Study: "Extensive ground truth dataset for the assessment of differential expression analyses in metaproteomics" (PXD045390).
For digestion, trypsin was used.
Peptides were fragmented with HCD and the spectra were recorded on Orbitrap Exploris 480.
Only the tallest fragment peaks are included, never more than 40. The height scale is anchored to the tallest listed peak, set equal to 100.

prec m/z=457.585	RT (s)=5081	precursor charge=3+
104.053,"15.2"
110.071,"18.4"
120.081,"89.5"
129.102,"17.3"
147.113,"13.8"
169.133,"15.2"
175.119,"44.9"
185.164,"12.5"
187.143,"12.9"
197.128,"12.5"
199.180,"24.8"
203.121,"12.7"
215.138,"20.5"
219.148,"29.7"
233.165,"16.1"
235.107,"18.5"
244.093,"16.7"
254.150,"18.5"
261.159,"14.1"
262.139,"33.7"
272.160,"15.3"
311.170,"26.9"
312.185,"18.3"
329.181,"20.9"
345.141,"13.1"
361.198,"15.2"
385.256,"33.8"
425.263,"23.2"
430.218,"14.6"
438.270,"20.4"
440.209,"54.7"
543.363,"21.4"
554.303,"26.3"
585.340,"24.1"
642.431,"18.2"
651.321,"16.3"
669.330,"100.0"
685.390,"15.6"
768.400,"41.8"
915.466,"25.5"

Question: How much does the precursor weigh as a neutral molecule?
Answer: Evaluating 3 × (m/z − 1.00728) gives 1369.733 Da.

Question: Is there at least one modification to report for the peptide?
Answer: No reportable modification.

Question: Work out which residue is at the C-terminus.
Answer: Arginine [R].

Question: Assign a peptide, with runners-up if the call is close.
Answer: QTLLFVDEIHR
Est. probability: 0.99

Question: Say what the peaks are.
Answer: 669.330 (y(5)), 120.081 (imm. F), 175.119 (y(1)), 768.400 (y(6)), 554.303 (y(4)), 915.466 (y(7)), 585.340 (b(5)-H2O), 425.263 (y(3)), 215.138 (int TL), 438.270 (b(4)-H2O), 110.071 (imm. H), 651.321 (y(5)-H2O), 233.165 (int LF-CO), 685.390 (b(6)-NH3), 261.159 (int LF), 187.143 (int TL-CO), 197.128 (int TL-H2O)

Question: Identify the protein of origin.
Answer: Replication-associated recombination protein A (RL1807, Q1MIA8, Rhizobium johnstonii), residues 111 to 121 (shared; other genes: 15).